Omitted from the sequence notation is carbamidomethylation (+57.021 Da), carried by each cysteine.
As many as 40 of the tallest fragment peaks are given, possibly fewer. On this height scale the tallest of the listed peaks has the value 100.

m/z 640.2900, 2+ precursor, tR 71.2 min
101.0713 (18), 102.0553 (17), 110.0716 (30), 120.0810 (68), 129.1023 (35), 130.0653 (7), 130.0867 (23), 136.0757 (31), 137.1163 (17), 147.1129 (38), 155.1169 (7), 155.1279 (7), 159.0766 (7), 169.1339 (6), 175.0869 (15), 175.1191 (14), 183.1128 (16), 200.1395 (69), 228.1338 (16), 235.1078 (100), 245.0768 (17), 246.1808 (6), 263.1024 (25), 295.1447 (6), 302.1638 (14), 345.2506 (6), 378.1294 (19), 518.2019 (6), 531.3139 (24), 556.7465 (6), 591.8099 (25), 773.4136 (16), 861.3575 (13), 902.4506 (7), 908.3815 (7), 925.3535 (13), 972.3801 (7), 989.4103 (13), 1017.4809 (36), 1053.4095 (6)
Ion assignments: y1 at 147.1129; y2 at 246.1808; y3 at 345.2506; y5 at 531.3139; y7 at 773.4136; y8 at 902.4506; y9 at 1017.4809; b2 at 263.1024; b3 at 378.1294; y1-H2O at 129.1023; y1-NH3 at 130.0867; a2 at 235.1078; DQ[+0.9840] internal at 245.0768; Q immonium at 101.0713; E immonium at 102.0553; F immonium at 120.0810
Putative peptide: DFDQ[+0.9840]NQGEVVK
Assignment confidence: strong, 85%
Modifications: deamidation on Q4
Formula: C54H82N14O22
Calculated monoisotopic mass: 1278.5728 Da
Intensity explained: 56%
Bonds covered: 7 of 10
Source protein: Tyrosine-protein kinase Lck (LCK, P06239)
Protein positions: 169-179
Taxon: Homo sapiens
Precursor neutral mass: 1278.565 Da
Residues whose order the peaks leave open: D1-F2, N5-Q6, G7-E8

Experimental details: Sample: Homo sapiens. Experimental condition: material: formalin-fixed paraffin-embedded tumor tissue; clinical group: diffuse large B-cell lymphoma; mixed: patient tumor and super-SILAC cell line standard; extract: tryptic peptides, strong anion exchange fractionation. Enzymatic digestion was performed using trypsin. For these spectra the fragmentation method was HCD.